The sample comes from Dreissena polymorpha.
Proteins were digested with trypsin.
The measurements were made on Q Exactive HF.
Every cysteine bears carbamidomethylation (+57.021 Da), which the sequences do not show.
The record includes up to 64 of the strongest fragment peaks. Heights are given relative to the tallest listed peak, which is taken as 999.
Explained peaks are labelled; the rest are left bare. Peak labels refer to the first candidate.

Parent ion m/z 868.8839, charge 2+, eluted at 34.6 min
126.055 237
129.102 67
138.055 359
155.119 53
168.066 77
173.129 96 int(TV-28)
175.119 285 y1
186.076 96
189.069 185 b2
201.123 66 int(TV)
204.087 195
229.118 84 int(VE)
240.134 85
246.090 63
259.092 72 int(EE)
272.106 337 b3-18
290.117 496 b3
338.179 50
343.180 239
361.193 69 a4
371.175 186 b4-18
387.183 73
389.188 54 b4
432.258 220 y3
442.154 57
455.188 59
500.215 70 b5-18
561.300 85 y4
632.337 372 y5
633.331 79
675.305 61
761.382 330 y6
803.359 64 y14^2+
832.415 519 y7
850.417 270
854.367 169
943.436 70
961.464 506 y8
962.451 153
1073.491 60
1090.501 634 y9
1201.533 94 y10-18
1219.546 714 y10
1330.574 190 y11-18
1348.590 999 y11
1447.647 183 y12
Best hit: MGTVEEEEAEAEKER
Probability correct: 0.99
PTMs: none
Monoisotopic mass: 1735.7571 Da
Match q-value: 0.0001
Protein match: Peptidase S1 domain-containing protein (DPMN_149688, A0A9D4FGA7)
Residues: 458-472
Neutral mass: 1735.753 Da
Residues the ladder does not order: K13-E14